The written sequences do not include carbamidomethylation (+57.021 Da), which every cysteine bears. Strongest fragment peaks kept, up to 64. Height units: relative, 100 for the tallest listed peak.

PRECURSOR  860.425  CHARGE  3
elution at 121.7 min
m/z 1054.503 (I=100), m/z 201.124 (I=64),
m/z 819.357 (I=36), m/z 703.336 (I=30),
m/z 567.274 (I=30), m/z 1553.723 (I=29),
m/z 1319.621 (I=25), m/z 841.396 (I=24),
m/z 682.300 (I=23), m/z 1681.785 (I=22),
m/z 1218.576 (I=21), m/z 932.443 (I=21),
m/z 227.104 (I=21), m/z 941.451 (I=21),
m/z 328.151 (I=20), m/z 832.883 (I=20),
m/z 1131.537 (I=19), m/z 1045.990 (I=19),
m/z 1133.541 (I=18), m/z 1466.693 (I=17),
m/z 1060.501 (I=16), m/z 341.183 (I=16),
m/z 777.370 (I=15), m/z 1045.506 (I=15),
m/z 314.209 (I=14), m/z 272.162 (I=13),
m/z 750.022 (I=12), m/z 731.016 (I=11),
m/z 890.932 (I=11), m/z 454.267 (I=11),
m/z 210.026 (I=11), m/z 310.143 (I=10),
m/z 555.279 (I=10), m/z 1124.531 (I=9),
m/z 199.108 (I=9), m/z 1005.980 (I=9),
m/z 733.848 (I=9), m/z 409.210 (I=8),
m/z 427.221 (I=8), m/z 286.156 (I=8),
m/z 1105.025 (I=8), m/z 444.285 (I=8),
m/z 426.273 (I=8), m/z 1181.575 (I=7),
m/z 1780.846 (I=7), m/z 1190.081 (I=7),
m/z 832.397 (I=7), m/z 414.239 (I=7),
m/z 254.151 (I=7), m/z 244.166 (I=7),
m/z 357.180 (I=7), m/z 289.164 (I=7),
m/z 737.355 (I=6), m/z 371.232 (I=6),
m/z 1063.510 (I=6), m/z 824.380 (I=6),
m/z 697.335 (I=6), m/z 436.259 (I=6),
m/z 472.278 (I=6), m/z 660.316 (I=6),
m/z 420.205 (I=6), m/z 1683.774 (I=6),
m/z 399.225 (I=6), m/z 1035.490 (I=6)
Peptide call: SILGTPETVQSFTSAQLHDFMNR (very high)
Modifications: none; Formula: C112H175N31O37S; Calculated monoisotopic mass: 2578.2486 Da; Bonds covered: 20 of 22; Neutral mass: 2578.253 Da
Peak annotations: [(1054.503, "y18^2+"), (201.124, "b2"), (819.357, "y6"), (567.274, "y4"), (1553.723, "y13"), (1319.621, "y11"), (841.396, "y14^2+"), (682.300, "y5"), (1681.785, "y14"), (1218.576, "y10"), (932.443, "y7"), (227.104, "internal PE"), (941.451, "y16^2+"), (328.151, "internal TPE"), (832.883, "y14-17^2+"), (1131.537, "y9"), (1045.990, "y18-17^2+"), (1133.541, "y20^2+"), (1466.693, "y12"), (1060.501, "y8"), (777.370, "y13^2+"), (1045.506, "y18-18^2+"), (314.209, "b3"), (272.162, "internal LGT"), (890.932, "y15^2+"), (454.267, "b5-18"), (310.143, "internal TPE-18"), (555.279, "internal PETVQ"), (1124.531, "y20-18^2+"), (199.108, "internal TP"), (1005.980, "y17^2+"), (733.848, "y12^2+"), (427.221, "internal PETV"), (1105.025, "y19^2+"), (444.285, "a5"), (1181.575, "y21-17^2+"), (1780.846, "y15"), (1190.081, "y21^2+"), (832.397, "y14-18^2+"), (254.151, "internal LGT-18"), (289.164, "y2"), (371.232, "b4"), (472.278, "b5"), (660.316, "y11^2+"), (420.205, "y3")]

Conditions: The digestion used trypsin. These spectra were measured on Q Exactive.